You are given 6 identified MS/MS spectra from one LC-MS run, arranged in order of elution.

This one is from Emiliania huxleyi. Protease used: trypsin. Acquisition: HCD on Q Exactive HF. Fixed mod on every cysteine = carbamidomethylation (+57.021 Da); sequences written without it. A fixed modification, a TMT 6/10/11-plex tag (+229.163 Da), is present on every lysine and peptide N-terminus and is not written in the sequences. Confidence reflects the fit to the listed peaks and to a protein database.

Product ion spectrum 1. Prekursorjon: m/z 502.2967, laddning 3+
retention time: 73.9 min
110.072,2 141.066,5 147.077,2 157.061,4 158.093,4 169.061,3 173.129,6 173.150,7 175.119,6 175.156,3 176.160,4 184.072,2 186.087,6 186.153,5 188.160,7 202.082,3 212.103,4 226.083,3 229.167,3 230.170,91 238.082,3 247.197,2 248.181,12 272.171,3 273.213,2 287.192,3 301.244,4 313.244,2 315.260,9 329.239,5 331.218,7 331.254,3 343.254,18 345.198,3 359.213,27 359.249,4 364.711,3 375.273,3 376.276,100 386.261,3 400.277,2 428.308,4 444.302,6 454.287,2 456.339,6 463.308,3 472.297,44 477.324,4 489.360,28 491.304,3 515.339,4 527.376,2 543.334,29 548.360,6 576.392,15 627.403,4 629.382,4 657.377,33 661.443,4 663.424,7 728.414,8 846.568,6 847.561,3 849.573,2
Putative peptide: ELANANSSLK
P(correct): 99%
Explained peaks:
110.072,2 [unknown] 141.066,5 [unknown] 147.077,2 [unknown] 157.061,4 [unknown] 158.093,4 [AN-28 internal] 169.061,3 [unknown] 173.129,6 [unknown] 173.150,7 [unknown] 175.119,6 [unknown] 175.156,3 [unknown] 176.160,4 [unknown] 184.072,2 [NS-18 internal] 186.087,6 [AN internal] 186.153,5 [unknown] 188.160,7 [unknown] 202.082,3 [NS internal] 212.103,4 [unknown] 226.083,3 [unknown] 229.167,3 [unknown] 230.170,91 [intact tag] 238.082,3 [unknown] 247.197,2 [unknown] 248.181,12 [unknown] 272.171,3 [unknown] 273.213,2 [unknown] 287.192,3 [unknown] 301.244,4 [unknown] 313.244,2 [unknown] 315.260,9 [unknown] 329.239,5 [unknown] 331.218,7 [a1] 331.254,3 [unknown] 343.254,18 [unknown] 345.198,3 [y8^3] 359.213,27 [b1] 359.249,4 [y1-17] 364.711,3 [unknown] 375.273,3 [unknown] 376.276,100 [y1] 386.261,3 [unknown] 400.277,2 [unknown] 428.308,4 [unknown] 444.302,6 [a2] 454.287,2 [b2-18] 456.339,6 [unknown] 463.308,3 [unknown] 472.297,44 [b2] 477.324,4 [unknown] 489.360,28 [y2] 491.304,3 [unknown] 515.339,4 [a3] 527.376,2 [unknown] 543.334,29 [b3] 548.360,6 [unknown] 576.392,15 [y3] 627.403,4 [unknown] 629.382,4 [a4] 657.377,33 [b4] 661.443,4 [unknown] 663.424,7 [y4] 728.414,8 [b5] 846.568,6 [unknown] 847.561,3 [unknown] 849.573,2 [unknown]

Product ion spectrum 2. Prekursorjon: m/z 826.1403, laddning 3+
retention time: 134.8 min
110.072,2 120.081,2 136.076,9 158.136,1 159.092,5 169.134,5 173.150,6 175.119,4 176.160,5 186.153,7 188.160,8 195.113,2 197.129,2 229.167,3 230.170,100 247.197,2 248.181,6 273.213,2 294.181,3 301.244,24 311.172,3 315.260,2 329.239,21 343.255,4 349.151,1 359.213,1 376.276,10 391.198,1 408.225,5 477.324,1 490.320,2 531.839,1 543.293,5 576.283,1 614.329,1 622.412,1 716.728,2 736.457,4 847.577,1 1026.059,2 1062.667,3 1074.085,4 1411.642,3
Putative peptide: VPPVNYAWEQSQNKK with an M+1 precursor
P(correct): 85%
Explained peaks:
110.072,2 [unknown] 120.081,2 [unknown] 136.076,9 [imm. Y] 158.136,1 [unknown] 159.092,5 [imm. W] 169.134,5 [unknown] 173.150,6 [unknown] 175.119,4 [unknown] 176.160,5 [unknown] 186.153,7 [unknown] 188.160,8 [unknown] 195.113,2 [unknown] 197.129,2 [unknown] 229.167,3 [unknown] 230.170,100 [intact tag] 247.197,2 [unknown] 248.181,6 [unknown] 273.213,2 [unknown] 294.181,3 [PPV internal] 301.244,24 [a1] 311.172,3 [PVN internal] 315.260,2 [unknown] 329.239,21 [b1] 343.255,4 [unknown] 349.151,1 [NYA internal] 359.213,1 [unknown] 376.276,10 [y1] 391.198,1 [unknown] 408.225,5 [PPVN internal] 477.324,1 [unknown] 490.320,2 [unknown] 531.839,1 [y5^2] 543.293,5 [unknown] 576.283,1 [unknown] 614.329,1 [unknown] 622.412,1 [b4] 716.728,2 [unknown] 736.457,4 [b5] 847.577,1 [y3] 1026.059,2 [unknown] 1062.667,3 [y5] 1074.085,4 [y14^2] 1411.642,3 [unknown]

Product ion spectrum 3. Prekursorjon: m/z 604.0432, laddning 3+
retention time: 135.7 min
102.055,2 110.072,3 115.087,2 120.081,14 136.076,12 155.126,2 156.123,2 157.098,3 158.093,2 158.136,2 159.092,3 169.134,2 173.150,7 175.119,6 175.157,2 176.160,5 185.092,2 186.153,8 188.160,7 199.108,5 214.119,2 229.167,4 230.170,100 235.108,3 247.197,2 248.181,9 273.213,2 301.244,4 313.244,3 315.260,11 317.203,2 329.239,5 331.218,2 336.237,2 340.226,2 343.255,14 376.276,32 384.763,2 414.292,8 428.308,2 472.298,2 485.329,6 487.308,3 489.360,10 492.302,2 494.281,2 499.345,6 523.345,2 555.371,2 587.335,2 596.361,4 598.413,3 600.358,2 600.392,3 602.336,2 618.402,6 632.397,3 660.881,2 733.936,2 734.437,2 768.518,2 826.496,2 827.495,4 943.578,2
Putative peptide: IAAFSKDEIK with an M+1 precursor
P(correct): 99%
Explained peaks:
102.055,2 [imm. E] 110.072,3 [unknown] 115.087,2 [unknown] 120.081,14 [imm. F] 136.076,12 [unknown] 155.126,2 [unknown] 156.123,2 [unknown] 157.098,3 [unknown] 158.093,2 [unknown] 158.136,2 [unknown] 159.092,3 [unknown] 169.134,2 [unknown] 173.150,7 [unknown] 175.119,6 [unknown] 175.157,2 [unknown] 176.160,5 [unknown] 185.092,2 [unknown] 186.153,8 [unknown] 188.160,7 [unknown] 199.108,5 [unknown] 214.119,2 [unknown] 229.167,4 [unknown] 230.170,100 [intact tag] 235.108,3 [unknown] 247.197,2 [unknown] 248.181,9 [unknown] 273.213,2 [unknown] 301.244,4 [unknown] 313.244,3 [unknown] 315.260,11 [a1] 317.203,2 [unknown] 329.239,5 [unknown] 331.218,2 [unknown] 336.237,2 [unknown] 340.226,2 [unknown] 343.255,14 [b1] 376.276,32 [y1] 384.763,2 [unknown] 414.292,8 [b2] 428.308,2 [unknown] 472.298,2 [unknown] 485.329,6 [b3] 487.308,3 [unknown] 489.360,10 [y2] 492.302,2 [unknown] 494.281,2 [unknown] 499.345,6 [unknown] 523.345,2 [unknown] 555.371,2 [unknown] 587.335,2 [unknown] 596.361,4 [b7^2] 598.413,3 [unknown] 600.358,2 [unknown] 600.392,3 [y3-18] 602.336,2 [KDE internal] 618.402,6 [y3] 632.397,3 [b4] 660.881,2 [b8^2] 733.936,2 [y9^2] 734.437,2 [y9^2 M+1] 768.518,2 [unknown] 826.496,2 [unknown] 827.495,4 [unknown] 943.578,2 [unknown]

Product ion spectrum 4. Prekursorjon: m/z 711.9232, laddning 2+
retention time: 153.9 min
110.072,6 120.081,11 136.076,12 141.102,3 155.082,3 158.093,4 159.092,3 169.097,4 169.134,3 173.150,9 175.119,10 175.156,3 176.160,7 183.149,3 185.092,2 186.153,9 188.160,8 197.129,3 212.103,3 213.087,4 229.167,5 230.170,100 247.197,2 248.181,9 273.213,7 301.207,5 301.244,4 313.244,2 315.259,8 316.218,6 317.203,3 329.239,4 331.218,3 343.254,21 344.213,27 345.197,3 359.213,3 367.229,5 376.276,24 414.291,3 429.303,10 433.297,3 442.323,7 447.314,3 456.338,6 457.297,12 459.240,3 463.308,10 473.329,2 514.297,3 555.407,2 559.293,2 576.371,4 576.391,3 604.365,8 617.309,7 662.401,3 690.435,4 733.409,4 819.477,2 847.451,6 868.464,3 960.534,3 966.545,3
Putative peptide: NLFENLSK
P(correct): 99%
Explained peaks:
110.072,6 [unknown] 120.081,11 [imm. F] 136.076,12 [unknown] 141.102,3 [unknown] 155.082,3 [unknown] 158.093,4 [unknown] 159.092,3 [unknown] 169.097,4 [unknown] 169.134,3 [unknown] 173.150,9 [unknown] 175.119,10 [unknown] 175.156,3 [unknown] 176.160,7 [unknown] 183.149,3 [unknown] 185.092,2 [unknown] 186.153,9 [unknown] 188.160,8 [unknown] 197.129,3 [unknown] 212.103,3 [unknown] 213.087,4 [unknown] 229.167,5 [unknown] 230.170,100 [intact tag] 247.197,2 [unknown] 248.181,9 [unknown] 273.213,7 [unknown] 301.207,5 [unknown] 301.244,4 [unknown] 313.244,2 [unknown] 315.259,8 [unknown] 316.218,6 [a1] 317.203,3 [unknown] 329.239,4 [unknown] 331.218,3 [unknown] 343.254,21 [unknown] 344.213,27 [b1] 345.197,3 [unknown] 359.213,3 [unknown] 367.229,5 [unknown] 376.276,24 [y1] 414.291,3 [unknown] 429.303,10 [a2] 433.297,3 [unknown] 442.323,7 [unknown] 447.314,3 [unknown] 456.338,6 [unknown] 457.297,12 [b2] 459.240,3 [unknown] 463.308,10 [y2] 473.329,2 [unknown] 514.297,3 [unknown] 555.407,2 [unknown] 559.293,2 [unknown] 576.371,4 [a3] 576.391,3 [y3] 604.365,8 [b3] 617.309,7 [unknown] 662.401,3 [unknown] 690.435,4 [y4] 733.409,4 [b4] 819.477,2 [y5] 847.451,6 [b5] 868.464,3 [unknown] 960.534,3 [b6] 966.545,3 [y6]

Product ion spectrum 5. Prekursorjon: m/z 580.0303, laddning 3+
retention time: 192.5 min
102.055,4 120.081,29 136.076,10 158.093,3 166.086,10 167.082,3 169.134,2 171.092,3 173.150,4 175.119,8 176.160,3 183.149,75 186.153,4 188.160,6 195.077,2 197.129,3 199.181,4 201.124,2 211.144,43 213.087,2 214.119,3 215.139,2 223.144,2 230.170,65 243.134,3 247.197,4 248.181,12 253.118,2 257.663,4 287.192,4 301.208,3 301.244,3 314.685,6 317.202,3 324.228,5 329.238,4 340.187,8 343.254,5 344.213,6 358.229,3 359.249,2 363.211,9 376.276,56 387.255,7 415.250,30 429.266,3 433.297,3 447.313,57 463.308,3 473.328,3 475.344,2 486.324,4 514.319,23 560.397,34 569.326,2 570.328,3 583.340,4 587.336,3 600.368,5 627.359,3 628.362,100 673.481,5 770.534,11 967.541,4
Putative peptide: GGAVNPLEPLLAK with an M+1 precursor
P(correct): 99%
Explained peaks:
102.055,4 [imm. E] 120.081,29 [unknown] 136.076,10 [unknown] 158.093,3 [unknown] 166.086,10 [unknown] 167.082,3 [unknown] 169.134,2 [unknown] 171.092,3 [unknown] 173.150,4 [unknown] 175.119,8 [unknown] 176.160,3 [unknown] 183.149,75 [PL-28 internal] 186.153,4 [unknown] 188.160,6 [unknown] 195.077,2 [unknown] 197.129,3 [unknown] 199.181,4 [unknown] 201.124,2 [unknown] 211.144,43 [PL internal] 213.087,2 [unknown] 214.119,3 [VN internal] 215.139,2 [LE-28 internal] 223.144,2 [unknown] 230.170,65 [intact tag] 243.134,3 [LE internal] 247.197,4 [unknown] 248.181,12 [unknown] 253.118,2 [unknown] 257.663,4 [unknown] 287.192,4 [b1] 301.208,3 [unknown] 301.244,3 [unknown] 314.685,6 [unknown] 317.202,3 [unknown] 324.228,5 [PLL internal] 329.238,4 [unknown] 340.187,8 [PLE internal] 343.254,5 [unknown] 344.213,6 [b2] 358.229,3 [unknown] 359.249,2 [y1-17] 363.211,9 [unknown] 376.276,56 [y1] 387.255,7 [a3] 415.250,30 [b3] 429.266,3 [unknown] 433.297,3 [unknown] 447.313,57 [y2] 463.308,3 [unknown] 473.328,3 [unknown] 475.344,2 [unknown] 486.324,4 [a4] 514.319,23 [b4] 560.397,34 [y3] 569.326,2 [unknown] 570.328,3 [unknown] 583.340,4 [unknown] 587.336,3 [unknown] 600.368,5 [a5] 627.359,3 [unknown] 628.362,100 [b5] 673.481,5 [y4] 770.534,11 [y5] 967.541,4 [b8]

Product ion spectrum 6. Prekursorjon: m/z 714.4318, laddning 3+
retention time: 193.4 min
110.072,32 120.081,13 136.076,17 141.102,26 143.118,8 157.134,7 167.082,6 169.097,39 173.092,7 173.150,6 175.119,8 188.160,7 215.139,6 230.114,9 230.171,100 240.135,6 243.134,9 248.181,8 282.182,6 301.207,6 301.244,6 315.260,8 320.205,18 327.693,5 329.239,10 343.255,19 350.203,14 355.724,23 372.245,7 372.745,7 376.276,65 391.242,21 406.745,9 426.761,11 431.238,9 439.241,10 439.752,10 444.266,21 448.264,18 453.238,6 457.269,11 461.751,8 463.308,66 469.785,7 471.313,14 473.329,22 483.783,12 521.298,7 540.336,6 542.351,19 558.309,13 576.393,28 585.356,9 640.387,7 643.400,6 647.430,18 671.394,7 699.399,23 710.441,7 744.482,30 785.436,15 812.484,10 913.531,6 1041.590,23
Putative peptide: IQNNLTAGIIEPALSK with an M+1 precursor
P(correct): 99%
Explained peaks:
110.072,32 [unknown] 120.081,13 [unknown] 136.076,17 [unknown] 141.102,26 [unknown] 143.118,8 [unknown] 157.134,7 [unknown] 167.082,6 [unknown] 169.097,39 [unknown] 173.092,7 [unknown] 173.150,6 [unknown] 175.119,8 [unknown] 188.160,7 [unknown] 215.139,6 [unknown] 230.114,9 [TAG internal] 230.171,100 [intact tag] 240.135,6 [unknown] 243.134,9 [unknown] 248.181,8 [unknown] 282.182,6 [PAL internal] 301.207,6 [unknown] 301.244,6 [unknown] 315.260,8 [a1] 320.205,18 [unknown] 327.693,5 [unknown] 329.239,10 [unknown] 343.255,19 [b1] 350.203,14 [unknown] 355.724,23 [unknown] 372.245,7 [unknown] 372.745,7 [y5^2] 376.276,65 [y1] 391.242,21 [unknown] 406.745,9 [unknown] 426.761,11 [unknown] 431.238,9 [unknown] 439.241,10 [unknown] 439.752,10 [unknown] 444.266,21 [unknown] 448.264,18 [unknown] 453.238,6 [unknown] 457.269,11 [unknown] 461.751,8 [unknown] 463.308,66 [y2] 469.785,7 [unknown] 471.313,14 [b2] 473.329,22 [unknown] 483.783,12 [unknown] 521.298,7 [unknown] 540.336,6 [unknown] 542.351,19 [unknown] 558.309,13 [unknown] 576.393,28 [y3] 585.356,9 [b3] 640.387,7 [unknown] 643.400,6 [unknown] 647.430,18 [y4] 671.394,7 [unknown] 699.399,23 [b4] 710.441,7 [unknown] 744.482,30 [y5] 785.436,15 [unknown] 812.484,10 [b5] 913.531,6 [b6] 1041.590,23 [b8]